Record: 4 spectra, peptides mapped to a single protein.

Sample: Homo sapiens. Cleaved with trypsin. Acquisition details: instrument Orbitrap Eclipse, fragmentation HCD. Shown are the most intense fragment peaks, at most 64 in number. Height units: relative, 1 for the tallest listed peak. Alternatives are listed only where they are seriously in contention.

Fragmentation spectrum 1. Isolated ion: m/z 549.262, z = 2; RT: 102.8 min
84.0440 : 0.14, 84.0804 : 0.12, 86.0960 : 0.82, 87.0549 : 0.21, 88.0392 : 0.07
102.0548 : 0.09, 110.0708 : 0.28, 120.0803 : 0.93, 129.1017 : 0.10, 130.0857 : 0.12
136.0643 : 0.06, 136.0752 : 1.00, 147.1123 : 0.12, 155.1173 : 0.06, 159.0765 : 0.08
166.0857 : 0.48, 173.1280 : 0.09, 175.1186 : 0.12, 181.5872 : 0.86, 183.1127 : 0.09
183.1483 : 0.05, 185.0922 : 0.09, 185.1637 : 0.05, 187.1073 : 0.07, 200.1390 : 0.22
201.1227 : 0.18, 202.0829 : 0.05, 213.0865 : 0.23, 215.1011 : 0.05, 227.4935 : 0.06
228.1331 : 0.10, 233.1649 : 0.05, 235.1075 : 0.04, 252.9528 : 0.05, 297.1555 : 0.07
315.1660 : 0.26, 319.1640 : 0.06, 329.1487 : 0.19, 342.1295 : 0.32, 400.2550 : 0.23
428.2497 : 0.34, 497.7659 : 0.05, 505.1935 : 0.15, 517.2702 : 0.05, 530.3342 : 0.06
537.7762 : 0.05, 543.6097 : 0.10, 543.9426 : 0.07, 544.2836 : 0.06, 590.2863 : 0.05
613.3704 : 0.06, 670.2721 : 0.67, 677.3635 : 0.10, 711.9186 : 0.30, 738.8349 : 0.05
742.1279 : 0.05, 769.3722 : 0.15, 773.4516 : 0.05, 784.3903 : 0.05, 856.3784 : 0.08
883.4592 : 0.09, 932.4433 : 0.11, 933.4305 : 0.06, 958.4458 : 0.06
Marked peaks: y1 = 166.09; y2 = 329.15; y5 = 670.27; b2 = 201.12; b3 = 315.17; b4 = 428.25; b7 = 769.37; b8 = 932.44; b2-H2O = 183.11; b3-H2O = 297.16; a2 = 173.13; a4 = 400.26; internal PD-CO = 185.09; internal NI-CO = 200.14; internal SN = 202.08; internal PD = 213.09; internal NI = 228.13; internal PDE = 342.13; internal PDEY = 505.19; immonium E-H2O = 84.04; immonium L/I = 86.10; immonium N = 87.05; immonium D = 88.04; immonium E = 102.05; immonium F = 120.08; immonium Y = 136.08
Matches: {"ISNIPDEYF": 0.98}

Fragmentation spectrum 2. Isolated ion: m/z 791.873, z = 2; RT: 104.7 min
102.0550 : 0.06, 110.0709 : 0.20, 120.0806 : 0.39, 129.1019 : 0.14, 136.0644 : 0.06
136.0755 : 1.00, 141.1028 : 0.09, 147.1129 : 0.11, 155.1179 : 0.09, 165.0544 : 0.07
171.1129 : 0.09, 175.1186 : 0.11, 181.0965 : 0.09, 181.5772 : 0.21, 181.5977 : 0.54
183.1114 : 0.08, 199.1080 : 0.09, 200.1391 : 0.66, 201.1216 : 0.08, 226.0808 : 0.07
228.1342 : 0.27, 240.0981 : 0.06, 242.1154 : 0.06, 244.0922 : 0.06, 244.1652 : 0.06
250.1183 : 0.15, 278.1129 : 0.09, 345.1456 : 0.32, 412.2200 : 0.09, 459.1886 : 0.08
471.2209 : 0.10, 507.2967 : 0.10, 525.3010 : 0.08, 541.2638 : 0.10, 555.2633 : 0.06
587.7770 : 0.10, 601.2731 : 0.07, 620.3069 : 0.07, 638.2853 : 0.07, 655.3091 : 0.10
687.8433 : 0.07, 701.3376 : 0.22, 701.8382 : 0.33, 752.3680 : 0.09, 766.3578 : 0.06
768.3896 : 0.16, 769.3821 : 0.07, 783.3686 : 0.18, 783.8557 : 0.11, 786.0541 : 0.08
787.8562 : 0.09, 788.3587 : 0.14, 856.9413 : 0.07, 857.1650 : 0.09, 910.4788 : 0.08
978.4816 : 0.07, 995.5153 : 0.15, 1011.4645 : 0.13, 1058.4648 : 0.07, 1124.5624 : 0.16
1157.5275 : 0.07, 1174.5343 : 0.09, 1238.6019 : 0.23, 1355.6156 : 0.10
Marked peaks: y2 = 345.15; y3 = 459.19; y11 = 1355.62; b2 = 228.13; b5 = 525.30; b7 = 768.39; b9 = 995.52; b10 = 1124.56; b11 = 1238.60; b5-H2O = 507.30; b9-NH3 = 978.48; a2 = 200.14; precursor-NH3++ = 783.37; internal PTVN = 412.22; internal NENL = 471.22; internal PTVNE = 541.26; internal PTVNEN = 655.31; immonium E = 102.06; immonium Y = 136.08
Matches: {"NIPTVNENLENYY": 0.99}

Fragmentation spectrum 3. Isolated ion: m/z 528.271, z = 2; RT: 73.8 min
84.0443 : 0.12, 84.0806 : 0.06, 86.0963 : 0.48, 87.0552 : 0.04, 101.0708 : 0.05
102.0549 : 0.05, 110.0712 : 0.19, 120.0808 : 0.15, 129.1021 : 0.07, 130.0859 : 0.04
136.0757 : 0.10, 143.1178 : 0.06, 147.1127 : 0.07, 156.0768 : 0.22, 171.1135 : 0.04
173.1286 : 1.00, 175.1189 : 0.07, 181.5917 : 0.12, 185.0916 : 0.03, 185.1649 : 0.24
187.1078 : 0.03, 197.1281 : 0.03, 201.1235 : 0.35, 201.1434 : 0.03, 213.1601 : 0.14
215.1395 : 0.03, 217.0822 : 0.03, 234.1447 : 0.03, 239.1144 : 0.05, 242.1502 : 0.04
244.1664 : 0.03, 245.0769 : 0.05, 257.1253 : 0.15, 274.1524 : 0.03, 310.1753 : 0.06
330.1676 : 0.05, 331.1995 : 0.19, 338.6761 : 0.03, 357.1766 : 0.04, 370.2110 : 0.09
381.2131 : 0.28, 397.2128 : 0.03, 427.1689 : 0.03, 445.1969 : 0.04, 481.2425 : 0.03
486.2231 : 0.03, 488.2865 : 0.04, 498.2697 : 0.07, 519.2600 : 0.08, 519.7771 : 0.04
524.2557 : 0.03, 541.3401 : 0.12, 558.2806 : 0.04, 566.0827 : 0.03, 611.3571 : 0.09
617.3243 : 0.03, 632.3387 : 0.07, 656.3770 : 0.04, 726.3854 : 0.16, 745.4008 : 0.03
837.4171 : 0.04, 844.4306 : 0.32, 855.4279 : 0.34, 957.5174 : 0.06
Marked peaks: y1 = 156.08; y2 = 257.13; y3 = 370.21; y4 = 498.27; y5 = 611.36; y6 = 726.39; y7 = 855.43; b2 = 201.12; b3 = 330.17; b4 = 445.20; b5 = 558.28; y2-H2O = 239.11; y4-NH3 = 481.24; y7-H2O = 837.42; a2 = 173.13; internal LT-H2O = 197.13; internal LT = 215.14; internal ED-CO = 217.08; internal LQ = 242.15; internal ED = 245.08; internal DLQ = 357.18; internal EDLQ = 486.22; immonium E-H2O = 84.04; immonium L/I = 86.10; immonium Q = 101.07; immonium E = 102.05; immonium H = 110.07
Matches: {"SLEDLQLTH": 0.99}

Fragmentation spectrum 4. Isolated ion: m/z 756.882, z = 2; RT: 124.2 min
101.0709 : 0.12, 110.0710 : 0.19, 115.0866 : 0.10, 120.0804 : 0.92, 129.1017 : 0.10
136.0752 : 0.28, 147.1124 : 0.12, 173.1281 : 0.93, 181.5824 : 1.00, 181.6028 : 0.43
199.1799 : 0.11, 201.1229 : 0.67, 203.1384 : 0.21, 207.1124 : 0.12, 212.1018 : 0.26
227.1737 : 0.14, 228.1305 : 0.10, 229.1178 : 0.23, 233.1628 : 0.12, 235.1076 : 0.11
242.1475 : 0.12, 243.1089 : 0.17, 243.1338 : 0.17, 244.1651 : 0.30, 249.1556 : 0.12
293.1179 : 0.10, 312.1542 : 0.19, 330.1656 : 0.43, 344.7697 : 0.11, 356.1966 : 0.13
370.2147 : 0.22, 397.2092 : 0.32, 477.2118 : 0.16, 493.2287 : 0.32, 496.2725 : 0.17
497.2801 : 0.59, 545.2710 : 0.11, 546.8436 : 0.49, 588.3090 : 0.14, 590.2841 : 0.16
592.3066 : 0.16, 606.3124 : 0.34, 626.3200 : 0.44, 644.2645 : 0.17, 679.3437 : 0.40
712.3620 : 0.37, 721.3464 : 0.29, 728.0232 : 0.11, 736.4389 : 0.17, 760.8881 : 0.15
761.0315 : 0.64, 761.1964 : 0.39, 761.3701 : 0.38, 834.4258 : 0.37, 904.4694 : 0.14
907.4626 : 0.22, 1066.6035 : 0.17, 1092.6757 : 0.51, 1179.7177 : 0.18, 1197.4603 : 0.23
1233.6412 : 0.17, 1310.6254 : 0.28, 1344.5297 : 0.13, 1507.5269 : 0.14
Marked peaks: y2 = 203.14; y5 = 592.31; y6 = 679.34; y8 = 907.46; b2 = 201.12; b3 = 330.17; b4 = 493.23; b5 = 606.31; b6 = 721.35; b7 = 834.43; b11 = 1310.63; b3-H2O = 312.15; b5-H2O = 588.31; a2 = 173.13; internal SFNQ = 477.21; immonium Q = 101.07; immonium F = 120.08; immonium Y = 136.08
Matches: {"SLEYLDLSFNQIA": 0.99}

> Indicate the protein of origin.
Lumican (LUM, P51884).

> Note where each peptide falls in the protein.
SLEDLQLTH (138-146), SLEYLDLSFNQIA (185-197), ISNIPDEYF (217-225), NIPTVNENLENYY (268-280).

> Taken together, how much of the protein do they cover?
They cover 13% of the protein, 44 of its 338 residues.